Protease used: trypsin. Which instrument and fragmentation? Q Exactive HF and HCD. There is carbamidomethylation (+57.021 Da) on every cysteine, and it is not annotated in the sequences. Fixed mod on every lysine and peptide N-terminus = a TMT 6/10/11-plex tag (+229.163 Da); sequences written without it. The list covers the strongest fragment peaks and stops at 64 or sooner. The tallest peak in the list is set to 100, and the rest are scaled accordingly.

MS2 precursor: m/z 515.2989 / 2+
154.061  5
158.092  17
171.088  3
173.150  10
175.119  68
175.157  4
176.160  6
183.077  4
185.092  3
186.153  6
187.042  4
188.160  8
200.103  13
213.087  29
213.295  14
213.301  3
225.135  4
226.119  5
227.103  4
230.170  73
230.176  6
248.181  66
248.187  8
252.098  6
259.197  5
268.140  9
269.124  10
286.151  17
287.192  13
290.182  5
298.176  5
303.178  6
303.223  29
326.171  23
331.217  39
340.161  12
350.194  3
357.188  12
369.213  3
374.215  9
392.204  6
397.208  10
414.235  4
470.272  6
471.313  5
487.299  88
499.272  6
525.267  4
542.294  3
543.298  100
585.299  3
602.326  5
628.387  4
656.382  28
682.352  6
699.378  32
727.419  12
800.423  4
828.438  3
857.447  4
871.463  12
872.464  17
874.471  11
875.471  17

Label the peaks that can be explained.
175.119 y1; 303.178 y2; 374.215 y3; 487.299 y4; 602.326 y5; 699.378 y6; 350.194 y6++; 331.217 b1; 543.298 b3; 656.382 b4; 727.419 b5; 158.092 y1-NH3; 286.151 y2-NH3; 357.188 y3-NH3; 470.272 y4-NH3; 585.299 y5-NH3; 682.352 y6-NH3; 303.223 a1; 628.387 a4; 185.092 internal-PD-CO; 200.103 internal-AQ; 213.087 internal-PD; 326.171 internal-PDI; 397.208 internal-PDIA; 525.267 internal-PDIAQ; 230.170 whole tag

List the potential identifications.
1. TPDIAQR (secure)

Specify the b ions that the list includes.
b1, b3, b4 and b5.

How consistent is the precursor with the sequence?
Against the calculated m/z of 515.2982, the error is +1.5 ppm.

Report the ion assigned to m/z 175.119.
m/z 175.119 is labelled y1, which refers to the last residue (R), charge 1+.

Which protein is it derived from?
STE20/SPS1-related proline-alanine-rich protein kinase (Stk39, Q9Z1W9), residues 366 to 372.